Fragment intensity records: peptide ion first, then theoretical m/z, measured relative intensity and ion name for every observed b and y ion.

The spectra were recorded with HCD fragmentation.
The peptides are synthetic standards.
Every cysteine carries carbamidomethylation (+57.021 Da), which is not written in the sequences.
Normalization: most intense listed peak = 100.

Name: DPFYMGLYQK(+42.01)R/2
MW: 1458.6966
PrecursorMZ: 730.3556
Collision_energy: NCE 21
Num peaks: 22
175.119 8 y1
213.087 9 b2
345.224 11 y2
360.155 43 b3
469.250 3 y7^2
473.283 18 y3
523.219 47 b4
550.781 6 y8^2
624.316 26 y9^2
636.346 42 y4
654.259 42 b5
672.842 16 y10^2
711.281 9 b6
749.430 13 y5
806.452 100 y6
824.365 23 b7
937.492 91 y7
987.428 10 b8
1100.556 38 y8
1115.487 5 b9
1247.624 10 y9
1285.592 5 b10

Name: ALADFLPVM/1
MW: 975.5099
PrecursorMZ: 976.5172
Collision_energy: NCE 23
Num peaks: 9
346.180 47 y3
371.193 5 b4
459.264 13 y4
518.261 40 b5
606.332 2 y5
631.345 100 b6
728.398 4 b7
792.396 1 y7
827.466 11 b8

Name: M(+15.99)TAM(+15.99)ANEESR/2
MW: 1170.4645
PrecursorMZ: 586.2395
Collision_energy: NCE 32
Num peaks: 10
175.119 28 y1
249.090 79 b2
262.151 26 y2
320.127 12 b3
391.194 9 y3
520.236 29 y4
634.279 49 y5
705.316 100 y6
852.352 68 y7
923.389 73 y8

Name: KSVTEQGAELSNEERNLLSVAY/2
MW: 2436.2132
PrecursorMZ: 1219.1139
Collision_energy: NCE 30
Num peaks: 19
315.203 6 b3
416.250 6 b4
545.293 16 b5
673.352 19 b6
730.373 6 b7
801.410 12 b8
886.924 9 b16^2
930.453 22 b9
935.531 9 y8
943.466 28 b17^2
1000.008 88 b18^2
1043.537 75 b10
1064.573 9 y9
1093.058 78 b20^2
1128.577 100 b21^2
1130.569 6 b11
1307.659 6 y11
1394.691 9 y12
1507.775 6 y13

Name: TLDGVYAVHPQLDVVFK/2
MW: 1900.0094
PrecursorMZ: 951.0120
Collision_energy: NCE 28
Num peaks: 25
147.113 15 y1
215.139 10 b2
294.181 50 y2
330.166 10 b3
387.187 15 b4
393.250 15 y3
486.256 15 b5
492.318 20 y4
649.319 5 b6
705.357 10 b13^2
708.388 35 y12^2
720.356 15 b7
754.891 5 b14^2
786.433 40 y14^2
819.425 15 b8
843.946 25 y15^2
945.540 100 y8
956.484 50 b9
1082.599 70 y9
1181.668 25 y10
1252.705 25 y11
1409.706 10 b13
1415.768 30 y12
1508.774 10 b14
1607.843 15 b15

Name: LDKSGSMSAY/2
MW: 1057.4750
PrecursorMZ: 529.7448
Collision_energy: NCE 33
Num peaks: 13
182.081 100 y1
229.118 6 b2
253.118 22 y2
340.150 2 y3
357.213 3 b3
403.689 2 b8^2
444.245 5 b4
501.267 3 b5
588.299 10 b6
719.339 11 b7
806.371 10 b8
830.371 12 y8
877.408 10 b9

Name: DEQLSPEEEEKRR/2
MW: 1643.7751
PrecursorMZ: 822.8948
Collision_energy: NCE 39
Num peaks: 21
175.119 95 y1
245.077 100 b2
331.220 5 y2
373.135 92 b3
423.725 10 y6^2
459.315 12 y3
486.219 12 b4
488.246 1 y7^2
536.773 37 y8^2
573.251 2 b5
580.289 21 y9^2
588.358 8 y4
636.831 9 y10^2
700.860 11 y11^2
717.400 7 y5
765.381 26 y12^2
846.443 8 y6
1072.538 24 y8
1159.570 15 y9
1272.654 6 y10
1470.671 1 b12

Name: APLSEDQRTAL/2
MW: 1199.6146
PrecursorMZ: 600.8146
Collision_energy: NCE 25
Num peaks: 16
169.097 30 b2
203.139 3 y2
282.181 22 b3
369.213 8 b4
460.288 5 y4
498.256 5 b5
499.749 16 b9^2
516.770 11 y9^2
535.267 49 b10^2
565.296 100 y10^2
588.346 22 y5
613.283 14 b6
703.373 16 y6
832.416 16 y7
919.448 51 y8
1032.532 27 y9